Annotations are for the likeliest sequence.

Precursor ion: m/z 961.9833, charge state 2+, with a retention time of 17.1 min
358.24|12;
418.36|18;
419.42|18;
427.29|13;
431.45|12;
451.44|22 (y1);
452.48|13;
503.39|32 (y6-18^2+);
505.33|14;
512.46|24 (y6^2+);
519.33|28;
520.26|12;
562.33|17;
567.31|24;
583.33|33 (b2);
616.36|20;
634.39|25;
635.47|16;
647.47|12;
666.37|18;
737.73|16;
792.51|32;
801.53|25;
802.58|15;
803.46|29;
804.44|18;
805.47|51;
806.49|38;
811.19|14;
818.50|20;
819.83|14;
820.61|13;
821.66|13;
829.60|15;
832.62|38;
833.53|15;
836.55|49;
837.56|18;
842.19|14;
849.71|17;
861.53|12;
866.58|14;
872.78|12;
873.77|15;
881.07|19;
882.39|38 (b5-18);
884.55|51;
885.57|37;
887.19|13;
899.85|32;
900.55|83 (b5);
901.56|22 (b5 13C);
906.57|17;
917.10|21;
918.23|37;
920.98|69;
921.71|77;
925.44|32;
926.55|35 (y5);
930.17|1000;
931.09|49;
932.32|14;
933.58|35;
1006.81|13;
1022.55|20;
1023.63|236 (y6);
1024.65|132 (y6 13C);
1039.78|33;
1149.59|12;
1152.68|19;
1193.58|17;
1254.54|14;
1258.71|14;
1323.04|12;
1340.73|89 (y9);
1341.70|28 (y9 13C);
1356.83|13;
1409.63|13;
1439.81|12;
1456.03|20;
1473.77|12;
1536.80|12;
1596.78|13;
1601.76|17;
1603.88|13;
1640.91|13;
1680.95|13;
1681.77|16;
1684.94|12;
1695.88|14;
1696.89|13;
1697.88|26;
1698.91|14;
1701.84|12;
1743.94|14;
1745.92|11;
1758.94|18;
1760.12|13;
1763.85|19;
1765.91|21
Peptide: (+304.21)-M(+31.99)DSTEPPYSQK(+304.21)
Confidence: strong, 90%
Modifications: an iTRAQ 8-plex tag on the N-terminus, dioxidation on M1 and an iTRAQ 8-plex tag on K11
Molecular formula: C68[13C]14H131N19[15N]2O29S
Theoretical neutral mass: 1921.9553 Da
Precursor error: -1.7 ppm
Explained intensity: 22%
Precursor neutral mass: 1921.952 Da

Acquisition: The biological source of the sample is Rattus rattus. Conditions of this sample: material: INS-1E insulinoma cells; strain: INS-1E. The protease used was trypsin. Instrument: LTQ Orbitrap Velos (fragmentation by CID). Expect fragment mass errors of up to 0.5 m/z.